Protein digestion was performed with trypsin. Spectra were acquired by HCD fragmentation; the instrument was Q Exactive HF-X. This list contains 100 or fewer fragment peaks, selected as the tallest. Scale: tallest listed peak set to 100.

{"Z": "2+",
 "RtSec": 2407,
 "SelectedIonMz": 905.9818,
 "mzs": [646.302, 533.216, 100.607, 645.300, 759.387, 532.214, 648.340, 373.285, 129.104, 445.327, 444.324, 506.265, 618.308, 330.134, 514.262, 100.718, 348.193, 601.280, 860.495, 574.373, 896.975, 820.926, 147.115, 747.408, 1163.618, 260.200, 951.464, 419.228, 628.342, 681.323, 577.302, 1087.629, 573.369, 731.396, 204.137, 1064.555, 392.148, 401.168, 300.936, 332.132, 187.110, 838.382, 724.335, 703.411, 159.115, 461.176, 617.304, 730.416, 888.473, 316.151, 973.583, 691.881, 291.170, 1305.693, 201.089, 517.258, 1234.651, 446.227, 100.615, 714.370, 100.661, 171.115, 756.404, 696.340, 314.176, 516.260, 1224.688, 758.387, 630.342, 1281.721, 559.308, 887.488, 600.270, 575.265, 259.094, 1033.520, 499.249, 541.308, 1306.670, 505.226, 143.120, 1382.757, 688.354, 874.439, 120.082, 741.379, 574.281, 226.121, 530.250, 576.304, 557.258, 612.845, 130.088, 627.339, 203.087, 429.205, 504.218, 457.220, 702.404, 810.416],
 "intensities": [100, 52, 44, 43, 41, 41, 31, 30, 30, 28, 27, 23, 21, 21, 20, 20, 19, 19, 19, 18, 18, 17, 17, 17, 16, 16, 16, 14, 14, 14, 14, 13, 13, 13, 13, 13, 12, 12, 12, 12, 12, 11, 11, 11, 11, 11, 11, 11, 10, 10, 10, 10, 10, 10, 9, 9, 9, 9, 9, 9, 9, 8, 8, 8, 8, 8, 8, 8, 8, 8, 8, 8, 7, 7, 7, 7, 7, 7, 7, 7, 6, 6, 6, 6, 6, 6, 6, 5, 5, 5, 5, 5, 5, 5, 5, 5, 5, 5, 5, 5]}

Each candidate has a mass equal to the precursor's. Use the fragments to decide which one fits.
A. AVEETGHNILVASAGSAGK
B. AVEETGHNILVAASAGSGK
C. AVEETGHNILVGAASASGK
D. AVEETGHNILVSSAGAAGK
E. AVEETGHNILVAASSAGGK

The answer is B. Looking at matched b and y ions, we get 24 for A, 28 for B, 22 for C, 21 for D and 26 for E.

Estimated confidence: very strong
Matched peaks:
147.115  y1
204.137  y2
291.170  y3
348.193  y4
419.228  y5
506.265  y6
577.302  y7
648.340  y8
747.408  y9
860.495  y10
973.583  y11
1087.629  y12
1224.688  y13
612.845  y13++
1281.721  y14
1382.757  y15
691.881  y15++
756.404  y16++
820.926  y17++
171.115  b2
429.205  b4
530.250  b5
724.335  b7
838.382  b8
951.464  b9
1064.555  b10
1163.618  b11
1234.651  b12
1305.693  b13
129.104  y1-H2O
130.088  y1-NH3
187.110  y2-NH3
688.354  b14-NH3++
143.120  a2
696.340  a7
896.975  precursor-H2O++